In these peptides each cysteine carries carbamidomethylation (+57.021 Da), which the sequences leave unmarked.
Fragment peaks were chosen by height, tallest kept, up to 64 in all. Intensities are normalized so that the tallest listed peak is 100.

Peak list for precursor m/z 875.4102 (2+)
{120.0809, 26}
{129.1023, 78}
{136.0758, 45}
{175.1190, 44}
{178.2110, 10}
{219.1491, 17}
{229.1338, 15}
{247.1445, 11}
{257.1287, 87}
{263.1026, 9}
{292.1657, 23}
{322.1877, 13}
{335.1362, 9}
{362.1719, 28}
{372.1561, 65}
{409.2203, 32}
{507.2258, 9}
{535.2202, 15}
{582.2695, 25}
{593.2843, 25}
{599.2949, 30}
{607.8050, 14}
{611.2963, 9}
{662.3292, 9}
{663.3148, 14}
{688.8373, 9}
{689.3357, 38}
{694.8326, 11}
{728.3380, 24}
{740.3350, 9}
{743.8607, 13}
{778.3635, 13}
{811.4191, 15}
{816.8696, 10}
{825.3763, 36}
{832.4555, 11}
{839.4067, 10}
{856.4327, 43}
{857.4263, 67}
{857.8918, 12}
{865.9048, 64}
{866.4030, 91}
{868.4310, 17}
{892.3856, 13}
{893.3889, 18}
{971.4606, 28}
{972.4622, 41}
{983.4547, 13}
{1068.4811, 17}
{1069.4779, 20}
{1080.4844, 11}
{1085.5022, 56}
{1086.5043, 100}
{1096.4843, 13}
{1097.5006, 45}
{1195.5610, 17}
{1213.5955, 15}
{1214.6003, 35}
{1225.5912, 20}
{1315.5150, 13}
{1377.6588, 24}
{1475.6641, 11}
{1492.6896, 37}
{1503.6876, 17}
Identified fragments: 175.1190 -> y1, 322.1877 -> y2, 409.2203 -> y3, 611.2963 -> y4, 740.3350 -> y5, 868.4310 -> y6, 983.4547 -> y7, 1097.5006 -> y8, 1225.5912 -> y9, 694.8326 -> y10++, 1503.6876 -> y11, 247.1445 -> b2, 362.1719 -> b3, 593.2843 -> y4-H2O, 1080.4844 -> y8-NH3, 816.8696 -> y12-H2O++, 229.1338 -> b2-H2O, 507.2258 -> b4-H2O, 219.1491 -> a2, 866.4030 -> parent-H2O++, 120.0809 -> Imm-F, 136.0758 -> Imm-Y
ID: VFDYKNDKEW[Oxidation]SFR
Est. probability: 0.99
PTMs: oxidation on W10 | Chemical formula: C81H112N20O24 | Bond coverage: 11 of 12 | Precursor neutral mass: 1748.806 Da | Order taken from the database: V1-F2

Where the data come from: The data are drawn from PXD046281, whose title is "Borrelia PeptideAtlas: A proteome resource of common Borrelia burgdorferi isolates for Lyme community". The sample originates from Borreliella burgdorferi. Conditions of this sample: run type: fraction series; strain: B31-5A4; extract: total proteome, high pH reversed-phase fractionation; fraction: fraction 5.